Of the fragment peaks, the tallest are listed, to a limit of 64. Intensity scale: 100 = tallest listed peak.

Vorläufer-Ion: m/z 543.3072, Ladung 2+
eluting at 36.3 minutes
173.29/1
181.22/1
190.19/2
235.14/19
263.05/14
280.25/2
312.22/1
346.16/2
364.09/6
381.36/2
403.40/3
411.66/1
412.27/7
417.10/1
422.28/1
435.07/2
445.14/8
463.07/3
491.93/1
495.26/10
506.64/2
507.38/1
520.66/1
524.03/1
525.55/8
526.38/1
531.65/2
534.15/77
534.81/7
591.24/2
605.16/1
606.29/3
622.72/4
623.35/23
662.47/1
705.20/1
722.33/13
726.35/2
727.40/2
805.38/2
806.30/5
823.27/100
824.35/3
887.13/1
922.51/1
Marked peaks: 280.25 y(2) | 495.26 y(4) | 623.35 y(5) | 722.33 y(6) | 823.27 y(7) | 412.27 y(7)(2+) | 263.05 b(2) | 364.09 b(3) | 463.07 b(4) | 591.24 b(5) | 806.30 b(7) | 606.29 y(5)-NH3 | 445.14 b(4)-H2O | 235.14 a(2) | 534.15 precursor-H2O(2+) | 824.35 y(7) iso1
Candidate sequences:
- YVTVQNTVR(+6) - confident, 99%
Elemental formula: C41[13C]6H78N14O15; Calculated mass: 1084.5972 Da; Mass error: +2.4 ppm; Explained intensity: 84%; Cleavages seen: 5 of 8; Order not fixed by the main ion series: Y1-V2, N6-T7, V8-R9

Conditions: The sample analysed here came from Mus musculus. Sample details: strain: TtT/GF; material: cultured cells; silac mix: vehicle (light) and TGFβ (heavy); fraction: fraction 21. Peptides were produced with trypsin as the protease. The instrument used was LTQ Orbitrap. The fragment scans are low resolution (about ±0.5 m/z).